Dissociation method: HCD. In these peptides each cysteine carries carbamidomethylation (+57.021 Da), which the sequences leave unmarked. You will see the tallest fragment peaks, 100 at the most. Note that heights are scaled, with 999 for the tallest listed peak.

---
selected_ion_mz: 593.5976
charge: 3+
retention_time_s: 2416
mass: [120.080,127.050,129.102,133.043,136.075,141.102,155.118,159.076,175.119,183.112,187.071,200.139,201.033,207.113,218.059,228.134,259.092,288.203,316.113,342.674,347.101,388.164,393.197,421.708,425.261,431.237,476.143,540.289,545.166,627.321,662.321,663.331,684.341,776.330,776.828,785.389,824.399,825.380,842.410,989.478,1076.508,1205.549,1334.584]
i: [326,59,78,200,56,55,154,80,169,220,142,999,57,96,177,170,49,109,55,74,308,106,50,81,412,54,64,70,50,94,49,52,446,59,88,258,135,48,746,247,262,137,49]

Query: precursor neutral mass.
Taking the proton mass 1.00728 off the m/z and then multiplying by 3 gives 1777.771 Da.

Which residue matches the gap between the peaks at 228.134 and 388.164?
Delta = 160.030; match: cysteine (C) with carbamidomethylation (residue mass 160.031).

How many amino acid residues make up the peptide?
Residue count: 16.

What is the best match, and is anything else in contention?
NLCGEESFGTGSDHLR (almost certain, 99%)

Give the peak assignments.
120.080 [Imm-F], 133.043 [Imm-C(cam)], 159.076 [int. GT], 175.119 [y1], 187.071 [int. GE], 200.139 [a2], 218.059 [int. CG], 228.134 [b2], 259.092 [int. EE], 288.203 [y2], 316.113 [int. GEE], 342.674 [y6++], 347.101 [int. CGE], 388.164 [b3], 393.197 [y7++], 421.708 [y8++], 425.261 [y3], 476.143 [int. CGEE], 540.289 [y4], 627.321 [y5], 684.341 [y6], 776.330 [y14++], 776.828 [y14++ iso1], 785.389 [y7], 824.399 [y8-H2O], 825.380 [y8-NH3], 842.410 [y8], 989.478 [y9], 1076.508 [y10], 1205.549 [y11], 1334.584 [y12]

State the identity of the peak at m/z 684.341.
That's y6 at m/z 684.341, in other words the last 6 residues (GSDHLR), charge 1+.

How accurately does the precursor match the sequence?
Calc. m/z 593.5969, error +1.1 ppm.